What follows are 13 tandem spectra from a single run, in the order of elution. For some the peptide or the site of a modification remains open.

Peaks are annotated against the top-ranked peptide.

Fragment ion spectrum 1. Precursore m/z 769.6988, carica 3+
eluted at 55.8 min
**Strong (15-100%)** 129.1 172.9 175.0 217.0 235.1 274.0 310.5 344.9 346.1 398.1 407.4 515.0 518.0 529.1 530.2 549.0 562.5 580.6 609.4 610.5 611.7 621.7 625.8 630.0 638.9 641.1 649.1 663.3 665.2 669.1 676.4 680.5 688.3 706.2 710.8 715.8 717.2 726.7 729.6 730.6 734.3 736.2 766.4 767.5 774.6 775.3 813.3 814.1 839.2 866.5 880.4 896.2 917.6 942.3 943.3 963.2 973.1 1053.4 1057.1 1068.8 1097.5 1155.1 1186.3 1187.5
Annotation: 175.0 (y1) | 344.9 (y3) | 407.4 (y8^2) | 529.1 (y10^2) | 625.8 (b12^2) | 641.1 (y18^3) | 688.3 (b7) | 726.7 (y13^2) | 775.3 (y14^2) | 813.3 (y8) | 814.1 (y8 iso1) | 839.2 (b9-NH3 or y16^2) | 880.4 (b17-H2O^2) | 896.2 (y17^2) | 942.3 (y9) | 1068.8 (y20^2) | 1097.5 (y21^2) | 1186.3 (y11)
Top candidate: IGN[Deamidated]TEDGAPHKEDEPSVGQVAR (highly likely, 95%)
Formula: C95H151N29O38; Theoretical neutral mass: 2306.0775 Da; Precursor mass error: -1.3 ppm; Precursor neutral mass: 2306.075 Da

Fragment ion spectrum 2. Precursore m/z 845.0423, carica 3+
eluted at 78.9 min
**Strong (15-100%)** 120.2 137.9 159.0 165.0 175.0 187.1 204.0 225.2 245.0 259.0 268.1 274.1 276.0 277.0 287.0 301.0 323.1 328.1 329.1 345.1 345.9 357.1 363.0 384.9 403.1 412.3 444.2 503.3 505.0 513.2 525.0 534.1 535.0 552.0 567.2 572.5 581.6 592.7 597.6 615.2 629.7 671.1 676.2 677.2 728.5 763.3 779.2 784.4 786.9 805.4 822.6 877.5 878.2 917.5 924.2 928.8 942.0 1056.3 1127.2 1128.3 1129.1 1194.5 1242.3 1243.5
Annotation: 175.0 (y1) | 259.0 (b2-NH3) | 274.1 (y2) | 276.0 (b2) | 345.1 (b3-H2O) | 363.0 (b3) | 403.1 (y3) | 671.1 (y12^2) | 676.2 (y6) | 779.2 (b7) | 805.4 (y7) | 878.2 (y16^2) | 1056.3 (y9) | 1127.2 (y10) | 1242.3 (y11)
Top candidate: FQSADETGQDLVN[Deamidated]ANHEASDEVR (less likely, 35%); else FQSADETGQDLVNAN[Deamidated]HEASDEVR (less likely, 5%)
The site of the modification is ambiguous.
Precursor neutral mass: 2532.105 Da

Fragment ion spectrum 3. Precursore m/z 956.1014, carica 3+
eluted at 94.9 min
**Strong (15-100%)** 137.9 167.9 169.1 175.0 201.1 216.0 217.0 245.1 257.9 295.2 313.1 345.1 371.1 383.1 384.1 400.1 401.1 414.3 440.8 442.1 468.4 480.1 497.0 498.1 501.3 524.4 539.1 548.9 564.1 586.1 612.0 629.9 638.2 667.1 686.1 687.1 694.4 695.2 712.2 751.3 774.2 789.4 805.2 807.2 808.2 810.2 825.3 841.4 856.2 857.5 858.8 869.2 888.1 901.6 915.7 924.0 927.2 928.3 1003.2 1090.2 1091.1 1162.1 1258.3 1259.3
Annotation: 175.0 (y1) | 216.0 (b2) | 383.1 (b3) | 400.1 (y3) | 501.3 (y4) | 629.9 (y5 or y12^2) | 712.2 (b7-H3PO4) | 774.2 (y7) | 805.2 (b14^2) | 810.2 (b7) | 825.3 (b8-H3PO4) | 888.1 (y8) | 927.2 (y25^3) | 1003.2 (y9) | 1090.2 (y10) | 1091.1 (y10 iso1) | 1258.3 (y12)
Top candidate: SKS[Phospho]EANLIPSQEPFPASDNSGETPQR (about even, 60%); else S[Phospho]KSEANLIPSQEPFPASDNSGETPQR (less likely, 25%)
The site of the modification is ambiguous.
Precursor neutral mass: 2865.282 Da

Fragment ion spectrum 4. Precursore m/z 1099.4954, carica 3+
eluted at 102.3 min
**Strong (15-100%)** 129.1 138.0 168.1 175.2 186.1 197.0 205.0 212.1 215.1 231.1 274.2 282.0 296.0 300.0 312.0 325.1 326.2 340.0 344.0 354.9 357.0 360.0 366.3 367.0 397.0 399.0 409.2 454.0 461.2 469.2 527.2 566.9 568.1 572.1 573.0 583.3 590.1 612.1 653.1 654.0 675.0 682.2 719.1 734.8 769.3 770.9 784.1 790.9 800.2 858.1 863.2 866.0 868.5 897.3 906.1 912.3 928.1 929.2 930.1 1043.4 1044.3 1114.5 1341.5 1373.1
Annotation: 129.1 (y1-H2O) | 231.1 (y4^2 or y2-NH3) | 360.0 (y6^2 or b6^2) | 461.2 (y4) | 590.1 (y5) | 719.1 (y6) | 790.9 (b14-H2O^2) | 800.2 (b14^2) | 912.3 (y8-NH3) | 929.2 (y8) | 930.1 (y8 iso1) | 1043.4 (y9) | 1114.5 (y10) | 1341.5 (y12)
Top candidate: ENDPM[Oxidation]DSHQSQESPNLENIANPLEENVTK as its M+1 isotope (more likely than not, 80%)
Precursor neutral mass: 3295.464 Da (M+1 peak)

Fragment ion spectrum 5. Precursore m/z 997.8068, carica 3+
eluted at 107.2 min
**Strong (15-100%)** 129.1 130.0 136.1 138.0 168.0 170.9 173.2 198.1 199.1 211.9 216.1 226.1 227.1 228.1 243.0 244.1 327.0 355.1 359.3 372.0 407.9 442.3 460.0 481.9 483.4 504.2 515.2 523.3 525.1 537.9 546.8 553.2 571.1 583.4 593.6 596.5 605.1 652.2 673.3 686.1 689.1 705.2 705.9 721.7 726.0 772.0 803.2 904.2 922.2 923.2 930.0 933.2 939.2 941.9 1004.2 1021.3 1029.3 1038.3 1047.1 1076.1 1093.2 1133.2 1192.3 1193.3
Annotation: 136.1 (imm. Y) | 355.1 (b4) | 407.9 (y3) | 652.2 (y5) | 705.2 (b13^2) | 726.0 (b7) | 939.2 (b9) | 1038.3 (b10) | 1076.1 (y18^2) | 1093.2 (y9) | 1133.2 (y19^2)
Top candidate: SLGPNQENVVQNEIIVYPENTEDNM[Oxidation]K as its M+1 isotope (highly likely, 85%)
Formula: C126H200N34O48S; Theoretical neutral mass: 2989.3975 Da; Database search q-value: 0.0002; Precursor neutral mass: 2990.399 Da (M+1 peak)

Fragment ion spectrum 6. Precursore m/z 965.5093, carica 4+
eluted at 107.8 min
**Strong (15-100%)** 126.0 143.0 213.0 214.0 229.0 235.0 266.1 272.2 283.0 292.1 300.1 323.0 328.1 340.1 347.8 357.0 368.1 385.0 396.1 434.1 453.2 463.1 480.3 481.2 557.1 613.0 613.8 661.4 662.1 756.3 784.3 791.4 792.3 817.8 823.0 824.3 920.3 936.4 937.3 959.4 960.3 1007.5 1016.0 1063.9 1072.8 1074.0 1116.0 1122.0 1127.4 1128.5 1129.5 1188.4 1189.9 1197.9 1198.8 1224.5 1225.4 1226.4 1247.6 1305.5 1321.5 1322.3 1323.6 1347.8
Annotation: 229.0 (b3) | 272.2 (y2) | 328.1 (b4) | 347.8 (y6^2) | 357.0 (a5) | 385.0 (y3 or b5) | 396.1 (y7^2) | 480.3 (y9^2) | 557.1 (y5) | 613.0 (y12^2) | 661.4 (y13^2) | 791.4 (y7) | 959.4 (y9) | 960.3 (y9 iso1) | 1016.0 (y19^2) | 1072.8 (y20^2) | 1127.4 (y11) | 1128.5 (y11 iso1) | 1129.5 (y21^2) | 1197.9 (y22^2) | 1224.5 (y12) | 1247.6 (y23^2) | 1321.5 (y13)
Top candidate: GGNVGINSFGFGGSN[Deamidated]VHIILRPNTQPPPAPAPHATLPR (less likely, 30%); else GGNVGINSFGFGGSNVHIILRPN[Deamidated]TQPPPAPAPHATLPR (less likely, 25%); else GGNVGINSFGFGGSNVHIILRPNTQ[Deamidated]PPPAPAPHATLPR (less likely, 10%); else GGNVGINSFGFGGSNVHIILR[Deamidated]PNTQPPPAPAPHATLPR (less likely, 5%)
The site of the modification is ambiguous.
Precursor neutral mass: 3858.008 Da

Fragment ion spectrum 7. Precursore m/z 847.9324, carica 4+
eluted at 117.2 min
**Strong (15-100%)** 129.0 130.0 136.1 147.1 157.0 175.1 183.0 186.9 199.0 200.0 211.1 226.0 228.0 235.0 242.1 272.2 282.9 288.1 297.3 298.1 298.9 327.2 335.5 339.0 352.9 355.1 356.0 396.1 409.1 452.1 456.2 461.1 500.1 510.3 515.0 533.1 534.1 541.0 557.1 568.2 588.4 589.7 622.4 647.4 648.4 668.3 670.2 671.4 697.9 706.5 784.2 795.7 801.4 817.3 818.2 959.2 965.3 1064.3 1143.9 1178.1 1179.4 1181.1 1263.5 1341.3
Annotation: 157.0 (y1-H2O) | 175.1 (y1) | 228.0 (b2) | 396.1 (b4-H2O) | 409.1 (y7^2) | 533.1 (y5) | 541.0 (b10-H3PO4^2 or b9^2) | 589.7 (b10^2) | 670.2 (y6) | 801.4 (y15^2) | 817.3 (y7) | 818.2 (y7 iso1) | 1263.5 (a11)
Top candidate: LNSVQSS[Phospho]ERPLFLVHPIEGSTTVFHSLASR (less likely, 30%); else LNSVQS[Phospho]SERPLFLVHPIEGSTTVFHSLASR (less likely, 20%); else LNS[Phospho]VQSSERPLFLVHPIEGSTTVFHSLASR (less likely, 20%); else LNSVQSSERPLFLVHPIEGSTT[Phospho]VFHSLASR (less likely, 5%)
The site of the modification is ambiguous.
Precursor neutral mass: 3387.700 Da

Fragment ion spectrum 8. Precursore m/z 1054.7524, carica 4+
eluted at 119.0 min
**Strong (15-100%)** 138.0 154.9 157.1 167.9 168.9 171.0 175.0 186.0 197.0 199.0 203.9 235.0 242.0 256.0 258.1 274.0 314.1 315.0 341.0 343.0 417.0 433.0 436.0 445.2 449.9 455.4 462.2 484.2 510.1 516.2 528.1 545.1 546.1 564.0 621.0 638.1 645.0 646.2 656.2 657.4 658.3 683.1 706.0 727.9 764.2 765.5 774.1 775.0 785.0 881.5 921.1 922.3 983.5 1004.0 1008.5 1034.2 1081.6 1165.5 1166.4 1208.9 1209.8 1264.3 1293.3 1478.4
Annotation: 171.0 (a2) | 175.0 (y1) | 199.0 (b2) | 445.2 (b4) | 516.2 (y4) | 645.0 (y5) | 683.1 (b6) | 774.1 (y6) | 881.5 (y15^2) | 921.1 (y7) | 922.3 (y7 iso1) | 1034.2 (y8) | 1081.6 (y19^2) | 1165.5 (y9) | 1208.9 (y22^2) | 1293.3 (y10) | 1478.4 (y12)
Top candidate: TPFVTHPGYDTGN[Deamidated]GIQLPGTSGQQPSVGQQMIFEEHGFR (more likely than not, 80%)
Precursor neutral mass: 4214.980 Da

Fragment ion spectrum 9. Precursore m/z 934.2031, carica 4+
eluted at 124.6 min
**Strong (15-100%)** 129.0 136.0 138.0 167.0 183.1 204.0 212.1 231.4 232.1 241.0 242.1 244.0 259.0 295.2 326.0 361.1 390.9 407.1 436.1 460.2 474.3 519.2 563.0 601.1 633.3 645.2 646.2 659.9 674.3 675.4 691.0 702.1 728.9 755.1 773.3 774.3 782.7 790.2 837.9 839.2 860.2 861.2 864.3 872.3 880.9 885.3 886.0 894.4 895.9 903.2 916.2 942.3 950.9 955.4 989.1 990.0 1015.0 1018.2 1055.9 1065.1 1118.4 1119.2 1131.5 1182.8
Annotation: 232.1 (y2) | 361.1 (y3) | 460.2 (y4) | 645.2 (y6) | 646.2 (y6 iso1) | 659.9 (b11^2) | 773.3 (y7) | 837.9 (b14^2) | 894.4 (b15^2) | 916.2 (b23^3) | 950.9 (b16^2) | 955.4 (b8) | 1015.0 (b17^2) | 1055.9 (b18-H2O^2 or b18-NH3^2) | 1118.4 (y10)
Top candidate: KPLNFQNLPEHLDQLLQVDN[Deamidated]EEEESQGQVEGR (more likely than not, 75%); else KPLNFQNLPEHLDQLLQ[Deamidated]VDNEEEESQGQVEGR (less likely, 10%); else KPLNFQNLPEHLDQLLQVDNEEEESQGQ[Deamidated]VEGR (less likely, 5%)
The site of the modification is ambiguous.
Precursor neutral mass: 3732.783 Da

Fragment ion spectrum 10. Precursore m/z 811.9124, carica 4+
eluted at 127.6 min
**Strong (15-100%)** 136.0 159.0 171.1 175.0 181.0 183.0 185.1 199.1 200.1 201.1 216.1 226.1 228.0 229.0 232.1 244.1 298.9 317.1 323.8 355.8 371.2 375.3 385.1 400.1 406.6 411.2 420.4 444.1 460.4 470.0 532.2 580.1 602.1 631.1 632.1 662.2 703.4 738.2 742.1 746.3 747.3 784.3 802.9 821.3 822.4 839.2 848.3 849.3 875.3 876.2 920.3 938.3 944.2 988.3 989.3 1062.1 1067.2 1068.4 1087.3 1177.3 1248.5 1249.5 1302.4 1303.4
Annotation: 159.0 (y3^2) | 171.1 (a2) | 175.0 (y1) | 181.0 (b2-H2O) | 199.1 (b2) | 228.0 (y2-H2O) | 298.9 (a3 or y3-H2O) | 317.1 (y3) | 532.2 (y5) | 580.1 (b6) | 631.1 (y6) | 738.2 (b8) | 746.3 (y7) | 747.3 (y7 iso1) | 821.3 (b9-H2O) | 839.2 (b9) | 875.3 (y8) | 876.2 (y8 iso1) | 920.3 (b10-H2O) | 938.3 (b10) | 988.3 (y9) | 989.3 (y9 iso1) | 1067.2 (b11) | 1068.4 (b11 iso1) | 1087.3 (y10) | 1249.5 (b25^2) | 1302.4 (y12) | 1303.4 (y12 iso1)
Top candidate: TPQGPVSATVEVSSPTGFAQSQVLEDVSQAAR as its M+1 isotope (highly likely, 90%)
Formula: C138H223N39O51; Theoretical neutral mass: 3242.6055 Da; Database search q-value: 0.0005; Precursor neutral mass: 3243.620 Da (M+1 peak)

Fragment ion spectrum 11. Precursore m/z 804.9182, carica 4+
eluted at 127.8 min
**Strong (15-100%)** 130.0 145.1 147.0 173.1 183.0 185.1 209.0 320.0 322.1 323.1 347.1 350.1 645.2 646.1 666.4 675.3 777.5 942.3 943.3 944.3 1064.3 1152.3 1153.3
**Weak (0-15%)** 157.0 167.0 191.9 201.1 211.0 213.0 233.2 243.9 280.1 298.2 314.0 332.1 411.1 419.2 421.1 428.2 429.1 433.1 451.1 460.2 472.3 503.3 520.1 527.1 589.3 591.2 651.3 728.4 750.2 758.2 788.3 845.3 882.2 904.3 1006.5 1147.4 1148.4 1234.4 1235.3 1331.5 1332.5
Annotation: 157.0 (y1-H2O) | 209.0 (b2) | 322.1 (b3) | 411.1 (b8^2) | 419.2 (y3) | 433.1 (b4-H2O) | 451.1 (b4) | 520.1 (b5-H2O) | 645.2 (y5) | 651.3 (b6) | 728.4 (b14-H3PO4^2) | 750.2 (b7) | 758.2 (y6) | 777.5 (b14^2) | 845.3 (y7) | 882.2 (b16^2) | 942.3 (y8) | 943.3 (y8 iso1) | 1234.4 (y22^2 or y23-H3PO4^2)
Top candidate: AHLESLVASRPS[Phospho]PQPLAETPIPSLPEFPR (highly likely, 85%); else AHLESLVAS[Phospho]RPSPQPLAETPIPSLPEFPR (less likely, 10%)
The site of the modification is ambiguous.
Formula: C142H227N38O45P; Theoretical neutral mass: 3215.6380 Da; Precursor mass error: +1.8 ppm; Precursor neutral mass: 3215.644 Da

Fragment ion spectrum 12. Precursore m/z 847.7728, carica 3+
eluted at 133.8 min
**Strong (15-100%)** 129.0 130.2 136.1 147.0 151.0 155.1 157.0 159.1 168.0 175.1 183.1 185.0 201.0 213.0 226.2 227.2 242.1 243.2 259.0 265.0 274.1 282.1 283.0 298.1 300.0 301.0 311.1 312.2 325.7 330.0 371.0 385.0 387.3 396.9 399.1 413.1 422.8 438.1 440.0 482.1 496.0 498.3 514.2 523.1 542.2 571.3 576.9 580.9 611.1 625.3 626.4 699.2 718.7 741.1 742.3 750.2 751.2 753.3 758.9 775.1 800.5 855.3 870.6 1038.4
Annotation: 147.0 (y1) | 201.0 (b2) | 300.0 (b3) | 413.1 (b4) | 542.2 (y5 or b5) | 750.2 (y14^2)
Top candidate: LSVLEEEQLPPGFPSIDM[Oxidation]GPQLK as its M+1 isotope (less likely, 35%)
Precursor neutral mass: 2540.297 Da (M+1 peak)

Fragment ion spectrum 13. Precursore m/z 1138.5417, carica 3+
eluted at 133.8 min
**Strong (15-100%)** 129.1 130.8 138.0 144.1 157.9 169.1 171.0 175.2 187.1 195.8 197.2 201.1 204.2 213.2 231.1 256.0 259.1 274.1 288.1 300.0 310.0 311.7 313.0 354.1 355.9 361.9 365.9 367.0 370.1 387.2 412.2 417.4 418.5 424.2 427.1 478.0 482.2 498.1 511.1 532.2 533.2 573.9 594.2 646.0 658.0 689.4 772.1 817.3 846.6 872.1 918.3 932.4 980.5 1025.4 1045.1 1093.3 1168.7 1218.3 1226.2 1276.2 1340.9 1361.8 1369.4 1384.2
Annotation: nothing assigned
Top candidate: none found
Precursor neutral mass: 3412.603 Da

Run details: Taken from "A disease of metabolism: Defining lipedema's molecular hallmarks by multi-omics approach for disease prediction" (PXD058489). In terms of species, the sample is from Homo sapiens. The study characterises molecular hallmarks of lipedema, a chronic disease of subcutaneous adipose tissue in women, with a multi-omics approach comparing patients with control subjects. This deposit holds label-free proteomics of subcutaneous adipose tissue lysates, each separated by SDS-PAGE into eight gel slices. Sample conditions: run type: fraction series; material: subcutaneous adipose tissue; fraction: gel slice 1. Digest: trypsin. The spectra were recorded on Orbitrap Fusion Lumos. Fragment tolerance: 0.5 m/z.